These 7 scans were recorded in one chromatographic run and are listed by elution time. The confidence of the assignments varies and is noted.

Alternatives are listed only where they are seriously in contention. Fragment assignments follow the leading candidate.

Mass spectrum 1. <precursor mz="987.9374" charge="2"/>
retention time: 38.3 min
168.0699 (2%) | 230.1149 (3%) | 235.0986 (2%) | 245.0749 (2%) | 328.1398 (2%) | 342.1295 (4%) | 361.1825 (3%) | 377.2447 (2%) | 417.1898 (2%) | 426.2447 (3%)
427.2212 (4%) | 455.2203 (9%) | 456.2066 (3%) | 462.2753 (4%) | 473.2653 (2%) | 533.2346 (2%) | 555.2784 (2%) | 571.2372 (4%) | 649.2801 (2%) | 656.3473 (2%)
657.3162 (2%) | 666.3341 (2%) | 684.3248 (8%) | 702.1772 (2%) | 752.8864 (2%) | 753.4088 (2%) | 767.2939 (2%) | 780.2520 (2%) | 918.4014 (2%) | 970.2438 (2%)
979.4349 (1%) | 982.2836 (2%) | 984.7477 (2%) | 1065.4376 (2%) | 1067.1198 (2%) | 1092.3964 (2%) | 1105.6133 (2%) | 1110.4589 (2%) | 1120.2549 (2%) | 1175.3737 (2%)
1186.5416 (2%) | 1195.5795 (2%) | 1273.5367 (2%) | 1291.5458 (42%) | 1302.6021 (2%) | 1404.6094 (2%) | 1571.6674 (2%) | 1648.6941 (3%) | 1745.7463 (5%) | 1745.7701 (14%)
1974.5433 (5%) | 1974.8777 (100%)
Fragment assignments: y(3) +ADR = 361.18, y(5) +GD = 533.23, y(10) = 918.40, y(13) +PEF = 1291.55, y(16) +DEI = 1648.69, y(17) +P = 1745.77, b(2) +TQ = 230.11, b(5) +PDE = 571.24, b(6) +I = 684.32, y(13)-H2O = 1273.54, precursor-NH3++ = 979.43, precursor = 1974.88, internal PDE = 342.13
ID: TQPDEIPEFGAAADGDADR, fairly confident, 90%
Bonds covered: 7 of 18
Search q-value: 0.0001
Order taken from the database: T1-Q2, D4-E5, P7-F9, G10-D14, G15-D16, A17-R19

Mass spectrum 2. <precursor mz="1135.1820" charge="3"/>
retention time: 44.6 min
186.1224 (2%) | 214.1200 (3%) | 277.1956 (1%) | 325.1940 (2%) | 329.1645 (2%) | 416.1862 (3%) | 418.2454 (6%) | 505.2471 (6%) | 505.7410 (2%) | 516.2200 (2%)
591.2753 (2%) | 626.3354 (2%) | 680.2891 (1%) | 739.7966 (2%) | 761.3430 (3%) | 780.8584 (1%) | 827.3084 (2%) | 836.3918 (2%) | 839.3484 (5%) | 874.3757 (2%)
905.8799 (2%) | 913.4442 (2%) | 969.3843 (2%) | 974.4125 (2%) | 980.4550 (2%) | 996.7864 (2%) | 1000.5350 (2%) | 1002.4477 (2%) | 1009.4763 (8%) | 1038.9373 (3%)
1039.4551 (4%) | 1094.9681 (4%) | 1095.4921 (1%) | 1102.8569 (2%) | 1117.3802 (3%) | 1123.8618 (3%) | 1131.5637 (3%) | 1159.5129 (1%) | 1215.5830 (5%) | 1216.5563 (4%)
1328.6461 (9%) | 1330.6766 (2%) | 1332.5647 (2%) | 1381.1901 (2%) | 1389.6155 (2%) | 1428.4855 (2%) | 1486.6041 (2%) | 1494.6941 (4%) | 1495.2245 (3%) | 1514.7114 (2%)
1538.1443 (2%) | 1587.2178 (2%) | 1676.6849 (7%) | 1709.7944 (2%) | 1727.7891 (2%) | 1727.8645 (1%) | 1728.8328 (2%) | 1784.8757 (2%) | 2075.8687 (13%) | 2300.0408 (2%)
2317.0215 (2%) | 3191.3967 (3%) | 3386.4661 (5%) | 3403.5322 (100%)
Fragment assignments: y(6) = 591.28, y(10) = 1009.48, y(10)++ = 505.25, y(15)++ = 739.80, y(17) +PT = 1676.68, y(21) = 2075.87, y(22)++ +L = 1094.97, y(23) +Q = 2317.02, y(26)++ +SM(+15.99)I = 1332.56, y(27)++ +N = 1389.62, y(29)++ +PL = 1494.69, b(2) +NV = 214.12, b(9) = 974.41, b(11) +IQ = 1215.58, b(12) +L = 1328.65, y(31)-NH3++ = 1587.22, b(16)-H2O = 1709.79, a(2) = 186.12
ID: NVDSPLNSM(+15.99)IQLPSSQPTSGASS(+79.97)PPSHGSGQSR, tentative, 60%; else NVDSPLNSM(+15.99)IQLPSSQPTS(+79.97)GASSPPSHGSGQSR, doubtful, 15%; else NVDSPLNSM(+15.99)IQLPSSQPTSGAS(+79.97)SPPSHGSGQSR, doubtful, 10%

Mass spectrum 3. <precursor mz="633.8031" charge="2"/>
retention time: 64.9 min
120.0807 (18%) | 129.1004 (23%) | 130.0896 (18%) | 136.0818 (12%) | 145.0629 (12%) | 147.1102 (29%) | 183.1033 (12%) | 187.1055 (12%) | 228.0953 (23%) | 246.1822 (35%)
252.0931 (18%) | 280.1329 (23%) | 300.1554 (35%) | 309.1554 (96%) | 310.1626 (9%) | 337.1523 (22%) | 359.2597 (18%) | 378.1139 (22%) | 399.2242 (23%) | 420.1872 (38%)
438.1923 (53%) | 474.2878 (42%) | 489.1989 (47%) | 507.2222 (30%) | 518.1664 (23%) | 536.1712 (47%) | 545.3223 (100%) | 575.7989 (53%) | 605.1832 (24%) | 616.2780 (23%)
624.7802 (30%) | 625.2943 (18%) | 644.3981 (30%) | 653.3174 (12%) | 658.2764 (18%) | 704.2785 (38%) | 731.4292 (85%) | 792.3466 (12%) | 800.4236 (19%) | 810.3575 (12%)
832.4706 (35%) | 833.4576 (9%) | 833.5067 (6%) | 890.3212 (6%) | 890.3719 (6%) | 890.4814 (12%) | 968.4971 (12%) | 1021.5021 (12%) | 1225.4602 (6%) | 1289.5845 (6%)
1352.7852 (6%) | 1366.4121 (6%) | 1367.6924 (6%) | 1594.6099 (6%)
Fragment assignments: y(1) +K = 147.11, y(2) +V = 246.18, y(3) +I = 359.26, y(4) +D = 474.29, y(5) +A = 545.32, y(6) +V = 644.40, y(7) +S = 731.43, y(8) +T = 832.47, b(5) = 536.17, y(1)-H2O = 129.10, b(3)-H3PO4 = 280.13, b(4)-H3PO4 = 337.15, b(5)-H3PO4 = 438.19, b(5)-H2O = 518.17, b(6)-H2O = 605.18, b(7)-H2O = 704.28, b(9)-H3PO4 = 810.36, b(9)-H2O = 890.32, precursor-H2O++ = 624.78, precursor-NH3++ = 625.29, internal SV = 187.11, internal ADI = 300.16
ID: (-17.03)-QVS(+79.97)GTSVADIVK, confident, 99%
Bonds covered: 8 of 11
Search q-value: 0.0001
Order taken from the database: Q1-G4

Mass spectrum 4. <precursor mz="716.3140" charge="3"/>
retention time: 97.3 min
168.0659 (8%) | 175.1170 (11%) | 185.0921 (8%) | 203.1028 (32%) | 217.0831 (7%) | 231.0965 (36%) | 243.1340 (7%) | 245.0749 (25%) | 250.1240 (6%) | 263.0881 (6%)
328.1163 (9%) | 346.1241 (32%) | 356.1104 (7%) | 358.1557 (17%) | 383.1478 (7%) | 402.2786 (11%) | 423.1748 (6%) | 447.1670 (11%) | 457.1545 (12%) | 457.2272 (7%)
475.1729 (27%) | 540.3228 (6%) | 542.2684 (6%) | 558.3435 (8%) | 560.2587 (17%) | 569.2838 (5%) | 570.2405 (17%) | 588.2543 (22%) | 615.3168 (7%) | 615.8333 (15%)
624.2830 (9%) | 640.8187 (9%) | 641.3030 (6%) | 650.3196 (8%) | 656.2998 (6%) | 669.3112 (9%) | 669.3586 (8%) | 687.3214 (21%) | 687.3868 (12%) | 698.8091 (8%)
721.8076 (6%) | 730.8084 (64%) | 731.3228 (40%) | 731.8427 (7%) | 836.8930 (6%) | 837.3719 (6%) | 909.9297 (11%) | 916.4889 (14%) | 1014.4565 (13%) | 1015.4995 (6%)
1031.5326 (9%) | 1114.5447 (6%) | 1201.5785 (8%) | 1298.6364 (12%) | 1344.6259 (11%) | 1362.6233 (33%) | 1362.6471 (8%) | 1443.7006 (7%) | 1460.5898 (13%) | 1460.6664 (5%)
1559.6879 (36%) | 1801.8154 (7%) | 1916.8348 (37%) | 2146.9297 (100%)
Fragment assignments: y(1) +R = 175.12, y(3) +VK = 402.28, y(4) +S(+79.97) = 569.28, y(5) +S = 656.30, y(8) +TQE = 1014.46, y(12) = 1460.59, y(12)++ = 730.81, y(13) +V = 1559.69, y(14)++ +I = 836.89, y(15) +E = 1801.82, y(16) +D = 1916.83, b(2) +TE = 231.10, b(3) +D = 346.12, b(4) +E = 475.17, b(5) +I = 588.25, b(6) +V = 687.32, y(5)-H3PO4 = 558.34, y(6)-H3PO4 = 687.39, y(8)-H3PO4 = 916.49, y(12)-H3PO4 = 1362.62, y(12)-CH4SO++ = 698.81, y(12)-H2O++ = 721.81, y(16)-H3PO4++ = 909.93, b(3)-H2O = 328.12, b(4)-H2O = 457.15, b(5)-H2O = 570.24, b(6)-H2O = 669.31, a(2) = 203.10, a(5) = 560.26, precursor = 2146.93, internal PS = 185.09, internal DT = 217.08, internal EI = 243.13, internal ED = 245.07, internal DEIV = 457.23
ID: TEDEIVPSM(+15.99)DTQESS(+79.97)VKR, fairly confident, 85%; else TEDEIVPSM(+15.99)DTQES(+79.97)SVKR, doubtful, 10%
Bonds covered: 10 of 17
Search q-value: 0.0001
Order taken from the database: T1-E2, P7-D10, T11-E13, V16-K17

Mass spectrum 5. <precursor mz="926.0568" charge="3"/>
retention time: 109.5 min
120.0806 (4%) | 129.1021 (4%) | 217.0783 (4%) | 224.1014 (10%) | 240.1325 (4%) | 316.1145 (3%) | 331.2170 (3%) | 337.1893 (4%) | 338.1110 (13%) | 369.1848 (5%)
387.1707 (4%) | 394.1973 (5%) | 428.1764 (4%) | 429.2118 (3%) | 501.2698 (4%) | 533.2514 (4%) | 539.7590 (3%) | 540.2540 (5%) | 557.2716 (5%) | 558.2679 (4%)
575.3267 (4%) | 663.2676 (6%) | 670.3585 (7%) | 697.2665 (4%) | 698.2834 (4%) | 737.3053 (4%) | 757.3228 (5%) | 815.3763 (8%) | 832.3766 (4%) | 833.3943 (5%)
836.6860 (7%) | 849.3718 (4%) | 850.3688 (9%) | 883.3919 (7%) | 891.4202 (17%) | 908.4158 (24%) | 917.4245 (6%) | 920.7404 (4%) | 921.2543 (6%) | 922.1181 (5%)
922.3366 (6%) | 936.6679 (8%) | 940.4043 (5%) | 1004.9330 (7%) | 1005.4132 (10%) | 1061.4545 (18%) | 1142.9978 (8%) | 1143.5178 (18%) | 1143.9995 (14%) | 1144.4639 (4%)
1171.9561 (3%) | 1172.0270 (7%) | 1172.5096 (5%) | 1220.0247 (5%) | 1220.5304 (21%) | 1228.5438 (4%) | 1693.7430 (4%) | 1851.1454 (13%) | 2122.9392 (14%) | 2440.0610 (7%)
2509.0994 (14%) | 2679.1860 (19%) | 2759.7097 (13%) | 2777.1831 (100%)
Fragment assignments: y(2) +RR = 331.22, y(5)++ +QYD = 369.18, y(8)++ +EPD = 539.76, y(13) = 1693.74, y(15)++ +DA = 940.40, y(16)++ +E = 1004.93, y(17)++ +L = 1061.45, y(18)++ +Y = 1143.00, y(20)++ +PG = 1220.02, b(3) +GLS(+79.97) = 338.11, b(3)-H3PO4 = 240.13, b(4)-H3PO4 = 337.19, b(6)-H3PO4 = 557.27, b(7)-H3PO4 = 670.36
ID: GLS(+79.97)PGYLEDALEEEDEPDQYDRR, fairly confident, 90%
Bonds covered: 9 of 22
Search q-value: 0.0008
Order taken from the database: G1-S3, P4-G5, D9-A10, L11-D15, E16-D18, Q19-D21

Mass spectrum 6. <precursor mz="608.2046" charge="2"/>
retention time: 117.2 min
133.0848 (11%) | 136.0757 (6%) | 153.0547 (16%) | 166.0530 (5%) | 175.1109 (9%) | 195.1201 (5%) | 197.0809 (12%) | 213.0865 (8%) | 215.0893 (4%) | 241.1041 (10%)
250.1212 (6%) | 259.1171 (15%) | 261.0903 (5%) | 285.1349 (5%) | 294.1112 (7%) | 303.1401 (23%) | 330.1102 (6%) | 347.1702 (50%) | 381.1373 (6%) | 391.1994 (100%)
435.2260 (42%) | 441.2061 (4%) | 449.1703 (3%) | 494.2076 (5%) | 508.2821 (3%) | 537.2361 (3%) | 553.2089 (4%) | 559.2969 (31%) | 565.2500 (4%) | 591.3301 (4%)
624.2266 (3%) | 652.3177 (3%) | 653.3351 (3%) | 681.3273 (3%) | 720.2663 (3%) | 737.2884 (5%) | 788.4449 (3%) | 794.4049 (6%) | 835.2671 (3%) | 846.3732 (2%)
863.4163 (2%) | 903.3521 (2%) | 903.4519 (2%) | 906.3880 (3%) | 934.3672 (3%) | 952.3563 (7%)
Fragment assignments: y(1) +M(+15.99) = 166.05, y(2) +Q = 294.11, y(3) +S = 381.14, y(6) +AGD = 624.23, b(7) = 835.27, b(2)-NH3 = 261.09, b(4)-H3PO4 = 494.21, b(7)-H3PO4 = 737.29, a(2) = 250.12, Y immonium = 136.08
ID: NYS(+79.97)FAGDSQM(+15.99), fairly confident, 90%
Bonds covered: 4 of 9
Order taken from the database: N1-F4, A5-D7

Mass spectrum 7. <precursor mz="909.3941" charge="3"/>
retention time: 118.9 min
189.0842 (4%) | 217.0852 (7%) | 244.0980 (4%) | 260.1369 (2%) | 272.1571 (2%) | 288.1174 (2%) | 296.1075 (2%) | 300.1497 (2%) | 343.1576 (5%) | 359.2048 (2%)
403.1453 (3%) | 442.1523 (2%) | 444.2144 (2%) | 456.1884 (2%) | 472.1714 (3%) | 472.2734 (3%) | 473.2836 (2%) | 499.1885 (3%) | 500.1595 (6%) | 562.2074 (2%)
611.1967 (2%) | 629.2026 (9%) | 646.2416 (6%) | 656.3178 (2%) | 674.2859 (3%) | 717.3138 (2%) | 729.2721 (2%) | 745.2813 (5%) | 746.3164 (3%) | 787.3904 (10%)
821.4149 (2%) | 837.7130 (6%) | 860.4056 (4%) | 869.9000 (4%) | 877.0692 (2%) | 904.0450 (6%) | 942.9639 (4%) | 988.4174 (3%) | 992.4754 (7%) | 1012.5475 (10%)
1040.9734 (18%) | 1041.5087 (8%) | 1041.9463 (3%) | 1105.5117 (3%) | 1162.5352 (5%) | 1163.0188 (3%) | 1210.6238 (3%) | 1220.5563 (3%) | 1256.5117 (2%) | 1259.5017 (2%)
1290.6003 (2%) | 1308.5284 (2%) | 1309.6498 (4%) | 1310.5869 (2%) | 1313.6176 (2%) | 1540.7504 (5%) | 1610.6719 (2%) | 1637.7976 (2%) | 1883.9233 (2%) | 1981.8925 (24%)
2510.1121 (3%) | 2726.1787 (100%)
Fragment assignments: y(3) +SPR = 359.20, y(7) = 787.39, y(9) +PK = 1012.55, y(15)++ = 869.90, y(17) +NE = 1981.89, y(18)++ +V = 1040.97, y(19)++ +E = 1105.51, y(20)++ +N = 1162.54, y(22) +AD = 2510.11, b(2) +SE = 217.09, b(3) +A = 288.12, b(4) +D = 403.15, b(6) +NE = 646.24, y(11)-H3PO4 = 1210.62, y(11)-H2O = 1290.60, y(12)-H3PO4 = 1309.65, y(17)-H3PO4 = 1883.92, b(5)-H2O = 499.19, b(5)-NH3 = 500.16, b(6)-NH3 = 629.20, a(2) = 189.08, precursor = 2726.18, internal VNET = 444.21
ID: SEADNEVNETTEVES(+79.97)PKGEEISPR, fairly confident, 90%
Bonds covered: 10 of 23
Order taken from the database: S1-E2, N8-E9, T10-S15, P16-K17, G18-I21, S22-R24

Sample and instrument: Sample details: organism: Physcomitrella patens. Enzymatic digestion was performed using trypsin. The mass spectrometer used for acquisition was TripleTOF 5600.